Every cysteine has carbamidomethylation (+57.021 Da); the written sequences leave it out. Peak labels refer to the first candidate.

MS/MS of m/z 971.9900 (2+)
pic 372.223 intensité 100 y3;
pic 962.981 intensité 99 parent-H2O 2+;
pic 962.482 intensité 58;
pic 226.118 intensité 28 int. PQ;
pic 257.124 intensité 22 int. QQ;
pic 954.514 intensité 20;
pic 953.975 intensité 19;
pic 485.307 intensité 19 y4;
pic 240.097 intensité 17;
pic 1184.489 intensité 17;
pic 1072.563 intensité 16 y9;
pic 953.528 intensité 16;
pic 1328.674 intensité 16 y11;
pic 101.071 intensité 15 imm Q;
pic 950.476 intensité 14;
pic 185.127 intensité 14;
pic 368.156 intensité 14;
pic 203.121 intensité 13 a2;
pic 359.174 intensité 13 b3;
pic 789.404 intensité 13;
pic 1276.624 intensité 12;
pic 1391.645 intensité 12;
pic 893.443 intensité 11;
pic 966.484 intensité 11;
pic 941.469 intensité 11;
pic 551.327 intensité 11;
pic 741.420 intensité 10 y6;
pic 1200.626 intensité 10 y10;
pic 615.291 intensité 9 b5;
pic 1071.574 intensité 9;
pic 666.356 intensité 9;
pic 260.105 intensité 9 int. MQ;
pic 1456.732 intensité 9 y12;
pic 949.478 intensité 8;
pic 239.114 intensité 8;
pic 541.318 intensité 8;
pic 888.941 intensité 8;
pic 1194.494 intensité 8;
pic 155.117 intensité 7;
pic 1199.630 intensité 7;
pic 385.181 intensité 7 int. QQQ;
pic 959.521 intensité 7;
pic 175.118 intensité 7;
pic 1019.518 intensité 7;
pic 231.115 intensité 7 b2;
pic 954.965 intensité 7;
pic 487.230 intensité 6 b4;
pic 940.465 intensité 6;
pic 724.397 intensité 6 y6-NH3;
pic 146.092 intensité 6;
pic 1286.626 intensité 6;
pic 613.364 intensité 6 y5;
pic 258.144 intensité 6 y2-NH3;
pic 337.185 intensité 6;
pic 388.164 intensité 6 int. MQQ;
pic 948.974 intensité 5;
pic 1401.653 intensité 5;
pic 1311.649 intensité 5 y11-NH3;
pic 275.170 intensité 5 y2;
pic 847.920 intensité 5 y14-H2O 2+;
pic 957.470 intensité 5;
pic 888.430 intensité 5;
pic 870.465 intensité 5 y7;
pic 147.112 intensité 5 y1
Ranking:
* VMQQQQQTTQ(+0.98)QQLPQK [more likely than not, 80%]
Observed mass: 1941.965 Da

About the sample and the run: The sample was prepared from Homo sapiens. Recorded for this sample: strain: HEK293; material: cells; extract: total proteome; method: SILAC labelling; fraction: 04. Enzyme: trypsin. Dissociation method: HCD.